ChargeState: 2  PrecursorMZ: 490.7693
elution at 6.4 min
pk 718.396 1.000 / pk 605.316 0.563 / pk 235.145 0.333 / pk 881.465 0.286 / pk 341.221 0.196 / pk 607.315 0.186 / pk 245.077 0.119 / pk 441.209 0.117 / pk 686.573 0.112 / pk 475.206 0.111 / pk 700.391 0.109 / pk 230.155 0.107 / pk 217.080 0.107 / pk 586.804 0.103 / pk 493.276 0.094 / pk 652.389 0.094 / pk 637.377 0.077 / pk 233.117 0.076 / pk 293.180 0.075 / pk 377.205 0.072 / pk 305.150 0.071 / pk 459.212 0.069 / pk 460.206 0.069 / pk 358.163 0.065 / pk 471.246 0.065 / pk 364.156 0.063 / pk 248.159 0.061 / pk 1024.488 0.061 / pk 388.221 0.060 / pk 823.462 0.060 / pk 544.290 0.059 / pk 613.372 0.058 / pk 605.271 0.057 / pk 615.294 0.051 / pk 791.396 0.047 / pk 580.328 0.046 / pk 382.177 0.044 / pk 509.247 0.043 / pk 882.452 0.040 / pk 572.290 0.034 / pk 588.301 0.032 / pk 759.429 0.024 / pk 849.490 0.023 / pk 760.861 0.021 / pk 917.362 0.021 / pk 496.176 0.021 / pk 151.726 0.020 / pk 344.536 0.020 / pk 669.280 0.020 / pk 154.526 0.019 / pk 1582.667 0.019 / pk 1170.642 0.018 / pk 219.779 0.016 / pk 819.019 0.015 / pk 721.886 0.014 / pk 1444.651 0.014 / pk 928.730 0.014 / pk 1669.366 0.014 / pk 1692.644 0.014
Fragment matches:
217.080  int. DE-CO
235.145  a2
245.077  int. DE
248.159  y2
358.163  int. LDE
377.205  y3
459.212  int. LDET
471.246  int. LLDE
475.206  y4-NH3
605.316  y5
700.391  y6-H2O
718.396  y6
881.465  y7
Putative peptide: VYLLDETK - 99%
Protein match: Glucanase (CHGG_08475, Q2GU79); Organism: Chaetomium globosum; Residues the ladder does not order: L4-D5, T7-K8

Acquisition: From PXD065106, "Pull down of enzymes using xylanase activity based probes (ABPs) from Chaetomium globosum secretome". Source species: Chaetomium globosum. The sample: material: secretome; medium: Mandels medium with 10 g/L arabinoxylan; extract: streptavidin bead pull-down, tryptic digest. The protease used was trypsin. Instrument: timsTOF HT.